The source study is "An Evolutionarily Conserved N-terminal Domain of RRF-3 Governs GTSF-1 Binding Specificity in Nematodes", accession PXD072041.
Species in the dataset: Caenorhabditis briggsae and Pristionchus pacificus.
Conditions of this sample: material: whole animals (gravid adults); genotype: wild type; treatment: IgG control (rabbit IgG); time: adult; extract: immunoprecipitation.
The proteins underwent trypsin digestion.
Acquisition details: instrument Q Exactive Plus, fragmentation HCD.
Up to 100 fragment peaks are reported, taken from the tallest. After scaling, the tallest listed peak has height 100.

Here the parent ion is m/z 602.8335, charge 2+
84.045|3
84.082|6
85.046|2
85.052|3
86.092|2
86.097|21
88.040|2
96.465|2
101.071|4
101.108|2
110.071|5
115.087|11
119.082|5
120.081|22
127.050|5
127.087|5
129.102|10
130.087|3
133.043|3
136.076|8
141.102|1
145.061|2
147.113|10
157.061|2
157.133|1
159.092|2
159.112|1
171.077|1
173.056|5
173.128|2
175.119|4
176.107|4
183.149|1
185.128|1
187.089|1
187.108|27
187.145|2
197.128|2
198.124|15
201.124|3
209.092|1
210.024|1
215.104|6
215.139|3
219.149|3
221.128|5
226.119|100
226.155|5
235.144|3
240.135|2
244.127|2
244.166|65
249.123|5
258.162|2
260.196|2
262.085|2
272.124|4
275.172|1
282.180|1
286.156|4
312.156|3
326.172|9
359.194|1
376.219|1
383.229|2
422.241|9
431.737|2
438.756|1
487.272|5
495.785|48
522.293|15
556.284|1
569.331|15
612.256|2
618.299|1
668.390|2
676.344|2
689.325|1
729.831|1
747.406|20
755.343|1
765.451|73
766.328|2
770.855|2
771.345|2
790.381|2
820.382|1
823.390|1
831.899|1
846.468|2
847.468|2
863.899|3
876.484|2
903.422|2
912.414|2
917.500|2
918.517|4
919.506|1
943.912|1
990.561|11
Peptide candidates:
#1 DVPQPVPIDPK (prob. 0.99)
Modified residues: none
Formula: C55H89N13O17
Calculated mass: 1203.6499 Da
Mass error: +2.1 ppm
Backbone bonds with an ion: 8 of 10
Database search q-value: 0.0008
Source protein: Nrf-5 (WBGene00101871, A0A2A6CSV1)
Position in protein: 830-840
Organism: Pristionchus pacificus
Residues the ladder does not order: D1-V2, P7-I8
Identified fragments:
| m/z | ion |
|---|---|
| 147.113 | y1 |
| 244.166 | y2 |
| 359.194 | y3 |
| 569.331 | y5 |
| 668.390 | y6 |
| 765.451 | y7 |
| 383.229 | y7^2 |
| 990.561 | y9 |
| 495.785 | y9^2 |
| 215.104 | b2 |
| 312.156 | b3 |
| 846.468 | b8 |
| 129.102 | y1-H2O |
| 130.087 | y1-NH3 |
| 226.155 | y2-H2O |
| 876.484 | y8-NH3 |
| 487.272 | y9-NH3^2 |
| 88.040 | a1 |
| 187.108 | a2 |
| 197.128 | int(VP) |
| 198.124 | int(PQ-CO) |
| 226.119 | int(PQ) |
| 326.172 | int(PID) |
| 422.241 | int(VPQP) |
| 522.293 | int(PVPID) |
| 84.045 | imm Q-NH3 |
| 84.082 | imm K-NH3 |
| 86.097 | imm L/I |
| 101.071 | imm Q |
| 101.108 | imm K |
| 847.468 | b8 13C |